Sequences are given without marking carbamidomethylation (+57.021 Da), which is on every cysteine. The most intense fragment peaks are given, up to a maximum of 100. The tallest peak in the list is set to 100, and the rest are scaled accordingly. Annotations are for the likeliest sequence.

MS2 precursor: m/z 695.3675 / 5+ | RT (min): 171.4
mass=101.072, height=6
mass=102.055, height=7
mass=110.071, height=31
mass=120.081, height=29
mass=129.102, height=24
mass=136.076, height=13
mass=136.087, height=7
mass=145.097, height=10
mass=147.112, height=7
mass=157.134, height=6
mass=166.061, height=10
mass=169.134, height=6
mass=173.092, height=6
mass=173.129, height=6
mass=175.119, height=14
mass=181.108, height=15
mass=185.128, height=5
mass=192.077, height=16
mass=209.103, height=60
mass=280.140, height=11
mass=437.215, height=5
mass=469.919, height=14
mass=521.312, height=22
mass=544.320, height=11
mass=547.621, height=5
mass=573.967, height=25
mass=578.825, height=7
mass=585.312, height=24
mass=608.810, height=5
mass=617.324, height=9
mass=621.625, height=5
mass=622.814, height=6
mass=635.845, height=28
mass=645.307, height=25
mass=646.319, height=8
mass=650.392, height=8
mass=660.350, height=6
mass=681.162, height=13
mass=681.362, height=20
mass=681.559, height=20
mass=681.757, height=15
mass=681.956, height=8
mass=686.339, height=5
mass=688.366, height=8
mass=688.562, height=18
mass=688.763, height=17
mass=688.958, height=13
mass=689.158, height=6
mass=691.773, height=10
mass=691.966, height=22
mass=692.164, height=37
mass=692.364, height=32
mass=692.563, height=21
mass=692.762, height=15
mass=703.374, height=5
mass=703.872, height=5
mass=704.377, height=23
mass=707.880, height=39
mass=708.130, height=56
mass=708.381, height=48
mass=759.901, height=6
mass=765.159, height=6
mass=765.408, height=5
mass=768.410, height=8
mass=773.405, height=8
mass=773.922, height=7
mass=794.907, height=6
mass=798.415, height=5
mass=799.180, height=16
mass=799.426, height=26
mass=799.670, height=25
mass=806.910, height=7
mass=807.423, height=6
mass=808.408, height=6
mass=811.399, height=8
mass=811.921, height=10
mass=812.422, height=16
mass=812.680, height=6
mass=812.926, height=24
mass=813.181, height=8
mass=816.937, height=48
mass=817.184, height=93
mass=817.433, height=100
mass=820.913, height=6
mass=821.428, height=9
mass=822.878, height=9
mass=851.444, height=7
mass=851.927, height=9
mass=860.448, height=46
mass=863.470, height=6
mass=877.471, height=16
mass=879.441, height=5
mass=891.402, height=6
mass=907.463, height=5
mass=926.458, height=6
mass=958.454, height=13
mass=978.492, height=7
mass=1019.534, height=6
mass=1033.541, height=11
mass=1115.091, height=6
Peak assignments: y1 175.12; y5 544.32; y9^2 521.31; y10^2 578.83; y11^2 635.85; y12^2 704.38; y12^3 469.92; y13^2 768.41; y14^2 811.92; y15^2 860.45; y15^3 573.97; y19^2 1115.09; y26^3 1019.53; y29^5 681.16; b2 209.10; b3 280.14; b6 645.31; b11^2 622.81; b14^3 547.62; b15^2 877.47; b15^3 585.31; b18^2 1033.54; b21^3 811.40; y7-17 798.42; y15-18^2 851.44; y15-17^2 851.93; a2 181.11; prec-17^5 691.97; int AHLD 437.22; immonium Q 101.07; immonium E 102.06; immonium H 110.07; y29^5 isotope 681.36; y29^5 2nd isotope 681.56; y29^5 3rd isotope 681.76; prec-17^5 isotope 692.16; prec-17^5 2nd isotope 692.36; prec-17^5 3rd isotope 692.56; y14^2 isotope 812.42; y14^2 2nd isotope 812.93
Peptide call: AHAHLDTGRREPWLLPSQHNDIIRDALGQR - 99%
Mods: none | Formula: C150H238N52O44 | Monoisotopic mass: 3471.7984 Da | Cleavages seen: 16 of 29 | Source protein: Neutral alpha-glucosidase AB (GANAB, Q14697) | Observed mass: 3471.801 Da

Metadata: The biological source of the sample is Homo sapiens. Sample conditions: material: cell line; strain: OVCA433. The proteins were cleaved with trypsin. Fragmentation mode: HCD.